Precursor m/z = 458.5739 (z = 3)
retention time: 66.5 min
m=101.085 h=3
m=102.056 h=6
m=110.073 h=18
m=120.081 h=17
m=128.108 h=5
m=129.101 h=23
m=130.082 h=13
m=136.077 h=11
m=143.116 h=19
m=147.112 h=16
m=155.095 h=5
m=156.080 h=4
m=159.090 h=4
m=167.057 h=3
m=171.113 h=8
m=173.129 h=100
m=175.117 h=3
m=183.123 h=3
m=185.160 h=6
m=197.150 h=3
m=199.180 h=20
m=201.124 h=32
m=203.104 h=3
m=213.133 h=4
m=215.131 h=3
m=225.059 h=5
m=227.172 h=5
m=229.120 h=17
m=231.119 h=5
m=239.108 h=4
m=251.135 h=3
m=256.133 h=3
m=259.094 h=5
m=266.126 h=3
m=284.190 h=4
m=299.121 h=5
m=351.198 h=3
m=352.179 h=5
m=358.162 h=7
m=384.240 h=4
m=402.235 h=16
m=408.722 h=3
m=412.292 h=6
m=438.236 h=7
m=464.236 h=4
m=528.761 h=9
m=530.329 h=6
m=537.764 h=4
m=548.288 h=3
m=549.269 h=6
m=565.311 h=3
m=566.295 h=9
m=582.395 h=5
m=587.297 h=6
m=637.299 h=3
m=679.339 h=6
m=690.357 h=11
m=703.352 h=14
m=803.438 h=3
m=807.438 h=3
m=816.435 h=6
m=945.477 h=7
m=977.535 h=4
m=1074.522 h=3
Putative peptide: SLVEELHQSGFK (prob. 99%)
Calculated mass: 1372.6987 Da; Mass error: +0.9 ppm; Share of listed intensity explained: 60%; Bond coverage: 9 of 11; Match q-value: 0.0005; Protein match: Uncharacterized protein (KY290_035356, A0ABQ7U739); Observed mass: 1372.700 Da; Residues whose order the peaks leave open: S1-L2, G10-F11
Labelled peaks: 102.056 imm. E, 110.073 imm. H, 120.081 imm. F, 129.101 y1-18, 147.112 y1, 173.129 a2, 201.124 b2, 229.120 internal-VE, 259.094 internal-EE, 266.126 internal-HQ, 351.198 y3, 352.179 y6^2, 358.162 internal-VEE, 408.722 y7^2, 438.236 y4, 464.236 y8-18^2, 528.761 y9-18^2, 537.764 y9^2, 548.288 y5-18, 549.269 y5-17, 566.295 y5, 587.297 y10^2, 703.352 y6, 816.435 y7, 945.477 y8, 1074.522 y9

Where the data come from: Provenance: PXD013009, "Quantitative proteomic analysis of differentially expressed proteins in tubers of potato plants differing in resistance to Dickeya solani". The sample was taken from Solanum tuberosum. Experimental condition: material: tuber tissue. Protein digestion was performed with trypsin. Instrument for these spectra: Q Exactive.